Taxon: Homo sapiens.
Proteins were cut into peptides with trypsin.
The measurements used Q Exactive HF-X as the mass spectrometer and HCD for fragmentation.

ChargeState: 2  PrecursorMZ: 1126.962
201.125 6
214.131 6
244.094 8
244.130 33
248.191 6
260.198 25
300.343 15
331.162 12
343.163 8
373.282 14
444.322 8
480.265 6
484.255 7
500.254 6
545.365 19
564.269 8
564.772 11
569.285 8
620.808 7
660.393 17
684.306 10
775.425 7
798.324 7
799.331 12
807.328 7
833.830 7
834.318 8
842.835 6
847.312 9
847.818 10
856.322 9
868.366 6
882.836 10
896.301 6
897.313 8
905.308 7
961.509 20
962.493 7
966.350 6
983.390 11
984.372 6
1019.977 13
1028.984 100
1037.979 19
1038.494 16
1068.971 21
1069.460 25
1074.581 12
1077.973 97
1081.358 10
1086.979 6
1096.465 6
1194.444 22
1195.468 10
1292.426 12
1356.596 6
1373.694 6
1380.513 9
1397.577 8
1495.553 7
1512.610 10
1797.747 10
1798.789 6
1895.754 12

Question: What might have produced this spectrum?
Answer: {"RGTGQS(+79.97)DDS(+79.97)DIWDDTALIK": "95%"}

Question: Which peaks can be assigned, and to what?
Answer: 214.131 b2+ | 260.198 y2+ | 373.282 y3+ | 444.322 y4+ | 500.254 b5+ | 545.365 y5+ | 569.285 b6-H3PO4+ | 660.393 y6+ | 684.306 b7-H3PO4+ | 775.425 y7+ | 799.331 b8-H3PO4+ | 856.322 b15-H3PO4++ | 896.301 b15-H2O++ | 897.313 b8+ | 905.308 b15++ | 961.509 y8+ | 966.350 b9-H3PO4+ | 1074.581 y9+ | 1077.973 parent-H3PO4++ | 1081.358 b10-H3PO4+ | 1194.444 b11-H3PO4+ | 1292.426 b11+ | 1356.596 y11+ | 1380.513 b12-H3PO4+ | 1495.553 b13-H3PO4+ | 1895.754 b17-H3PO4+

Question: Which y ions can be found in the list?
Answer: y2, y3, y4, y5, y6, y7, y8, y9 and y11.

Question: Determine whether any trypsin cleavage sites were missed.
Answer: The count is 1, after R1.